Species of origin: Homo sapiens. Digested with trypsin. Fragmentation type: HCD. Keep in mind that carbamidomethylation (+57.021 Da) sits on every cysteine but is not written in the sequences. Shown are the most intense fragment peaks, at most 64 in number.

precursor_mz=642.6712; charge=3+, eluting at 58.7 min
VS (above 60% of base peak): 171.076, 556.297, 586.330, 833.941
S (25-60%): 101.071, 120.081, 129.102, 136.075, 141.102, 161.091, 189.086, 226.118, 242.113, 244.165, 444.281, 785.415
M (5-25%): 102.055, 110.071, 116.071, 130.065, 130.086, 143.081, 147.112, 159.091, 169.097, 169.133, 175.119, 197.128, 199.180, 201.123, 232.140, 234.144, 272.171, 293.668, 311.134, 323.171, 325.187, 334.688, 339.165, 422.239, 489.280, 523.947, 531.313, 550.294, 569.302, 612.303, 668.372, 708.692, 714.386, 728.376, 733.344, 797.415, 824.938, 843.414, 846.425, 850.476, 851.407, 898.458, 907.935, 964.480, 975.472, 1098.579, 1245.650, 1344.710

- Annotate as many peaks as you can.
  y1 +K at 147.112; y2 +S at 234.144; y4 +PL at 444.281; y5 +S at 531.313; y6 +H at 668.372; y6²⁺ at 334.688; y7 +E at 797.415; y8 +T at 898.458; y10 +SI at 1098.579; y11 +F at 1245.650; y12 +V at 1344.710; y14²⁺ +PQ at 785.415; y15²⁺ +P at 833.941; y15³⁺ at 556.297; b2 +TS at 189.086; y1-H2O at 129.102; y1-NH3 at 130.086; y13-NH3²⁺ at 728.376; y15-H2O²⁺ at 824.938; b2-H2O at 171.076; b3-H2O at 242.113; b4-H2O at 339.165; b14-NH3²⁺ at 733.344; a2 at 161.091; internal AP-CO at 141.102; internal AP at 169.097; internal SI at 201.123; internal PQ at 226.118; internal PPQ at 323.171; internal PQV at 325.187; internal PPQV at 422.239; immonium Q at 101.071; immonium E at 102.055; immonium H at 110.071; immonium F at 120.081

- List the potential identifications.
  TSAPPQVFSITEHSPLSK (99%)